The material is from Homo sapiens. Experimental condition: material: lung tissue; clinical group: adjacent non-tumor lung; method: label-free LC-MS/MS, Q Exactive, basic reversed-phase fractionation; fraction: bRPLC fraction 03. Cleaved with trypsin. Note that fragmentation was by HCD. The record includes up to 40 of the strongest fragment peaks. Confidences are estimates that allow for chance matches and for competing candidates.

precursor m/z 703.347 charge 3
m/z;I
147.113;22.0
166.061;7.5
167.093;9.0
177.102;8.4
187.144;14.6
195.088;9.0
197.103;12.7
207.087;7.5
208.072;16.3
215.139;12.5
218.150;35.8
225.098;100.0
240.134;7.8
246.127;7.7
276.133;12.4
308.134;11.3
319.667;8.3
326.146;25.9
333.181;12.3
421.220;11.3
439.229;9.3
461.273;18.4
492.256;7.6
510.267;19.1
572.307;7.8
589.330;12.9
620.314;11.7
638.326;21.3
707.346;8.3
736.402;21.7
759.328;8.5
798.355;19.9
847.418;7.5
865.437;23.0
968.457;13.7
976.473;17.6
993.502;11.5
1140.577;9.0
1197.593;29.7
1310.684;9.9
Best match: SHTLAQC[Carbamidomethyl]LGFQEFQKDAK - very high
Calculated mass: 2107.0157 Da | Explained intensity: 87% | Bond coverage: 16 of 17 | From protein: Spectrin beta chain, erythrocytic (SPTB, P11277) | Position in protein: 1161-1178 | Species: Homo sapiens | Stretches of unproven order: S1-H2
Peak labels: {"b2": 225.098, "y2": 218.150, "y10": 1197.593, "b3": 326.146, "y7": 865.437, "y1": 147.113, "y6": 736.402, "b6": 638.326, "b7": 798.355, "b5": 510.267, "y4": 461.273, "y8-NH3": 976.473, "int TL-CO": 187.144, "b9": 968.457, "y5": 589.330, "a2": 197.103, "int TL": 215.139, "int FQ": 276.133, "y3": 333.181, "b6-H2O": 620.314, "y8": 993.502, "b3-H2O": 308.134, "b4-H2O": 421.220, "y11": 1310.684, "b4": 439.229, "y9": 1140.577, "y3^2": 167.093, "b6^2": 319.667, "y5-NH3": 572.307, "b5-H2O": 492.256, "b2-H2O": 207.087}